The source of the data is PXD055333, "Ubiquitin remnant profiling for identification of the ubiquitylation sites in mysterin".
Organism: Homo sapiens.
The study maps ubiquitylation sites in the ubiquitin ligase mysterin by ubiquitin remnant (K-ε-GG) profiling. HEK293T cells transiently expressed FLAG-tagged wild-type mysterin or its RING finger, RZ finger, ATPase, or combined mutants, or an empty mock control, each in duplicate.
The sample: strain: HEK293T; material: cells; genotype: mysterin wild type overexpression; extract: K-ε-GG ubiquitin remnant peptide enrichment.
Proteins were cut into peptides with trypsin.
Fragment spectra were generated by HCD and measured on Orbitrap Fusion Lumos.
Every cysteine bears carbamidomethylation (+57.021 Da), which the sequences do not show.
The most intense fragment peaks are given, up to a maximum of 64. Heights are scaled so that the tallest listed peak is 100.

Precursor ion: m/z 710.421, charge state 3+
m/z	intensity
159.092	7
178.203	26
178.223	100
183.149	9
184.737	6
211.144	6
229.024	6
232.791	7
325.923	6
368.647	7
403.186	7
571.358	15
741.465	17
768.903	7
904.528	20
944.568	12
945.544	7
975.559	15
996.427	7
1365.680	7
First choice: LK[GG]YLIGAAPIAYGLPVSLR - 0.90
Modifications: a diglycine remnant of ubiquitin on K2; Chemical formula: C101H165N25O25; Calculated mass: 2128.2408 Da; Bonds covered: 5 of 18; From protein: Separin (ESPL1, Q14674); Neutral mass: 2128.241 Da; Order not shown by the fragments: L1-A8, P9-I10, G13-L14, P15-R19
Peak identities:
159.092	7	none
178.203	26	none
178.223	100	none
183.149	9	none
184.737	6	none
211.144	6	none
229.024	6	none
232.791	7	none
325.923	6	none
368.647	7	none
403.186	7	none
571.358	15	y5
741.465	17	y7
768.903	7	none
904.528	20	y8
944.568	12	b8
945.544	7	none
975.559	15	y9
996.427	7	none
1365.680	7	none